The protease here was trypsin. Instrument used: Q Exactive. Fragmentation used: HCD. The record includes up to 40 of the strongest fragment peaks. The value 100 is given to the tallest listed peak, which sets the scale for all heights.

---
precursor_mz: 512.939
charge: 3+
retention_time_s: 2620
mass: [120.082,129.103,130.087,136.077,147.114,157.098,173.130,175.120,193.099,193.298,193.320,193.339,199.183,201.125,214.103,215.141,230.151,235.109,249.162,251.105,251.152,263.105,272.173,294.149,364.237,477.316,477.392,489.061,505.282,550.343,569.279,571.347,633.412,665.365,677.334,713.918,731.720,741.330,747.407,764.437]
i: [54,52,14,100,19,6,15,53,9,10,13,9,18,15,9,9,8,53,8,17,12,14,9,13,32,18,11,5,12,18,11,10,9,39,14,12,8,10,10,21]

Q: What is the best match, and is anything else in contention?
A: LLHIVGYGDFQM(+15.99)K (firm, 99%)

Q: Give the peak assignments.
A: F immonium = 120.082, y1-H2O = 129.103, y1-NH3 = 130.087, Y immonium = 136.077, y1 = 147.114, a2 = 199.183, y2-CH4SO = 230.151, y2 = 294.149, b3 = 364.237, b4 = 477.316, y4-CH4SO = 505.282, y4 = 569.279, b6 = 633.412, y6-CH4SO = 677.334, y6 = 741.330

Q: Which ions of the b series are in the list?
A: b3, b4 and b6.

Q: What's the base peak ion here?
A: Peak at m/z 136.077, assigned Y immonium: the immonium ion of tyrosine.

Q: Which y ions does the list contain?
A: y1, y2, y4 and y6.